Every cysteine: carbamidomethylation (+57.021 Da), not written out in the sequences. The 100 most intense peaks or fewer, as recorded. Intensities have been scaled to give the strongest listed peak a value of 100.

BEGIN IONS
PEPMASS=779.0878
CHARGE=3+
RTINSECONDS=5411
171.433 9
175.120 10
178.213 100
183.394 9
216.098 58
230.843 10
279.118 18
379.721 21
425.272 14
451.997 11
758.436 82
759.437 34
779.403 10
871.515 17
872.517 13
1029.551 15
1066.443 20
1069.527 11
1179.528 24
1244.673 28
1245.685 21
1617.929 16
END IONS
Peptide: SQYPEIIFLGTGSAIPMK(gg)IR [fairly high, 90%]
Mods: a diglycine remnant of ubiquitin on K18; Formula: C106H171N27O30S; Calculated monoisotopic mass: 2334.2406 Da; Explained intensity: 54%; Cleavages seen: 6 of 19; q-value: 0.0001
Ion assignments: 175.120 (y1) | 216.098 (b2) | 379.721 (y5^2) | 758.436 (y5) | 759.437 (y5 M+1) | 871.515 (y6) | 872.517 (y6 M+1) | 1244.673 (y11) | 1245.685 (y11 M+1) | 1617.929 (y14)

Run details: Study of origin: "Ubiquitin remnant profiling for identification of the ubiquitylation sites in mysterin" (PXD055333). Sample origin: Homo sapiens. Digested with trypsin. Fragment spectra were generated by HCD and measured on Orbitrap Fusion Lumos.